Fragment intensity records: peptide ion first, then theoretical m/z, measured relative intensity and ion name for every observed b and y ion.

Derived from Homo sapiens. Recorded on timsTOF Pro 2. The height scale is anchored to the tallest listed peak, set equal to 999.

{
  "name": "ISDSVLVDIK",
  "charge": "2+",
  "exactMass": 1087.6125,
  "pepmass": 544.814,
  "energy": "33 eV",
  "mzs": [260.197, 316.150, 375.224, 403.182, 474.292, 502.251, 587.376, 686.445, 714.403, 773.477, 829.430, 888.504, 975.536],
  "intensities": [554, 999, 654, 388, 395, 633, 733, 359, 668, 733, 733, 733, 611],
  "annotation": ["y2", "b3", "y3", "b4", "y4", "b5", "y5", "y6", "b7", "y7", "b8", "y8", "y9"]
}

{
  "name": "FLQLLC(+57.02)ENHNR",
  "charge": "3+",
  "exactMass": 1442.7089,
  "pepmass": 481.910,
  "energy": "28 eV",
  "mzs": [289.162, 389.218, 415.172, 426.221, 471.714, 528.256, 540.264, 592.285, 648.828, 669.306, 829.337, 942.421, 1055.505],
  "intensities": [999, 269, 879, 508, 778, 389, 856, 646, 604, 490, 574, 550, 275],
  "annotation": ["y2", "b3", "y6²⁺", "y3", "y7²⁺", "y8²⁺", "y4", "y9²⁺", "y10²⁺", "y5", "y6", "y7", "y8"]
}

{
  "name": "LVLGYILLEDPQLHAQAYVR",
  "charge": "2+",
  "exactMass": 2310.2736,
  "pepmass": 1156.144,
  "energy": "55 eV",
  "mzs": [274.187, 383.265, 508.288, 546.329, 636.346, 659.413, 707.383, 772.497, 844.442, 885.581, 957.526, 1014.623, 1129.650, 1182.638, 1297.665, 1426.707, 1539.791, 1604.905],
  "intensities": [736, 419, 520, 144, 395, 999, 221, 335, 365, 269, 161, 335, 347, 353, 191, 341, 263, 54],
  "annotation": ["y2", "b4", "y4", "b5", "y5", "b6", "y6", "b7", "y7", "b8", "y8", "b9", "b10", "y10", "y11", "y12", "y13", "b14"]
}

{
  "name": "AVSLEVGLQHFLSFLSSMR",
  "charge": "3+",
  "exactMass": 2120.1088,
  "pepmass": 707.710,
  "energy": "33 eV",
  "mzs": [258.145, 371.229, 470.750, 480.223, 500.271, 591.319, 593.308, 599.340, 676.843, 733.385, 740.376, 761.895, 811.430, 827.408, 875.951, 932.493, 940.492, 976.009, 1087.560, 1224.619, 1352.678],
  "intensities": [349, 254, 53, 260, 414, 863, 485, 230, 585, 792, 390, 810, 290, 579, 662, 567, 319, 999, 603, 384, 396],
  "annotation": ["b3", "b4", "y8²⁺", "y4", "b5", "b11²⁺", "y5", "b6", "y11²⁺", "y12²⁺", "y6", "y13²⁺", "y14²⁺", "y7", "y15²⁺", "y16²⁺", "y8", "y17²⁺", "y9", "y10", "y11"]
}

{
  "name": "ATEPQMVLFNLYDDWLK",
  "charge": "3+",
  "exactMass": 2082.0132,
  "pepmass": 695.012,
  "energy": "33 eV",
  "mzs": [420.200, 446.276, 476.742, 527.246, 533.764, 561.303, 607.298, 658.286, 676.330, 757.355, 839.393, 842.924, 870.439, 891.450, 952.477, 1017.507, 1066.520, 1131.550, 1213.589, 1244.634, 1425.741],
  "intensities": [919, 760, 999, 500, 898, 391, 717, 847, 796, 608, 956, 739, 680, 391, 579, 369, 239, 304, 579, 195, 152],
  "annotation": ["y6²⁺", "y3", "y7²⁺", "b5", "y8²⁺", "y4", "y9²⁺", "b6", "y5", "b7", "y6", "y13²⁺", "b8", "y14²⁺", "y7", "b9", "y8", "b10", "y9", "b11", "y11"]
}

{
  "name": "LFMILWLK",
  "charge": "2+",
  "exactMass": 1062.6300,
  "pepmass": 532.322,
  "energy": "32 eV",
  "mzs": [392.200, 446.276, 505.284, 559.360, 672.444, 803.485, 804.448, 950.553],
  "intensities": [524, 679, 622, 679, 491, 999, 287, 475],
  "annotation": ["b3", "y3", "b4", "y4", "y5", "y6", "b6", "y7"]
}

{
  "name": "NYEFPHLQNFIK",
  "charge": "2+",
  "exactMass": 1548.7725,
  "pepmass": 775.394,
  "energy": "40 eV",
  "mzs": [260.197, 278.114, 407.156, 407.265, 521.308, 554.225, 649.367, 762.451, 788.336, 899.510, 901.420, 996.562, 1143.522, 1143.631, 1272.674, 1290.590, 1403.674],
  "intensities": [683, 426, 411, 999, 382, 338, 800, 242, 257, 169, 338, 367, 543, 426, 588, 661, 543],
  "annotation": ["y2", "b2", "b3", "y3", "y4", "b4", "y5", "y6", "b6", "y7", "b7", "y8", "b9", "y9", "y10", "b10", "b11"]
}

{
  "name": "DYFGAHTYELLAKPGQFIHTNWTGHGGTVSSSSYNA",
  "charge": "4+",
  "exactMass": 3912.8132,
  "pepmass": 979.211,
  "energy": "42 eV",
  "mzs": [204.098, 367.161, 426.166, 454.193, 483.187, 541.225, 554.225, 599.264, 628.257, 655.806, 691.283, 715.289, 755.372, 792.331, 803.899, 814.358, 863.377, 896.439, 955.394, 972.427, 1026.515, 1029.448, 1084.437, 1095.044, 1154.522, 1197.521, 1203.049, 1223.529, 1310.605, 1346.153, 1381.642, 1509.737],
  "intensities": [811, 418, 606, 999, 590, 941, 352, 819, 549, 941, 401, 720, 98, 459, 712, 606, 434, 639, 524, 581, 786, 303, 557, 852, 270, 270, 770, 287, 229, 524, 328, 319],
  "annotation": ["y2", "y3", "b3", "y4", "b4", "y5", "b5", "b10²⁺", "y6", "b11²⁺", "b6", "y7", "b13²⁺", "b7", "b14²⁺", "y8", "y17²⁺", "b16²⁺", "b8", "y10", "b18²⁺", "y11", "b9", "b19²⁺", "y22²⁺", "b10", "y23²⁺", "y13", "b11", "b23²⁺", "b12", "b13"]
}

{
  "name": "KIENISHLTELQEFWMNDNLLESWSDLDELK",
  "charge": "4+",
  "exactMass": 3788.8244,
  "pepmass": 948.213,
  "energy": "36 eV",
  "mzs": [389.239, 504.266, 598.356, 724.369, 732.377, 768.407, 819.409, 841.941, 1000.501, 1005.489, 1092.521, 1221.563, 1228.599, 1256.570, 1334.647, 1393.179],
  "intensities": [970, 523, 628, 866, 999, 561, 352, 790, 942, 704, 837, 619, 609, 466, 466, 695],
  "annotation": ["y3", "y4", "b5", "y12²⁺", "y6", "b13²⁺", "y7", "b14²⁺", "b16²⁺", "y8", "y9", "y10", "b20²⁺", "y20²⁺", "y11", "b23²⁺"]
}

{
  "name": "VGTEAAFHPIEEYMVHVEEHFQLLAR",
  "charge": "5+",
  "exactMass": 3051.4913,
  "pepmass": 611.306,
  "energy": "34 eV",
  "mzs": [359.240, 442.759, 472.324, 507.280, 512.267, 529.262, 600.383, 621.336, 676.330, 689.865, 747.451, 884.510, 886.451, 1013.553, 1015.494, 1020.480, 1072.036, 1120.562, 1142.595, 1241.664, 1378.723, 1477.791, 1608.832],
  "intensities": [828, 507, 412, 598, 578, 602, 798, 367, 281, 999, 653, 226, 467, 356, 397, 45, 547, 602, 658, 186, 326, 412, 336],
  "annotation": ["y3", "y7²⁺", "y4", "y8²⁺", "b10²⁺", "b6", "y5", "y10²⁺", "b7", "y11²⁺", "y6", "y7", "y14²⁺", "y8", "y16²⁺", "b18²⁺", "y17²⁺", "y18²⁺", "y9", "y10", "y11", "y12", "y13"]
}

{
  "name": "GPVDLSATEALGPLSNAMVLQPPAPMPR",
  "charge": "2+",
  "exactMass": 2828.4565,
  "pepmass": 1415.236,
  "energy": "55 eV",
  "mzs": [765.408, 893.466, 941.457, 1054.542, 1111.563, 1307.696],
  "intensities": [999, 582, 534, 757, 543, 388],
  "annotation": ["y7", "y8", "b10", "b11", "b12", "y12"]
}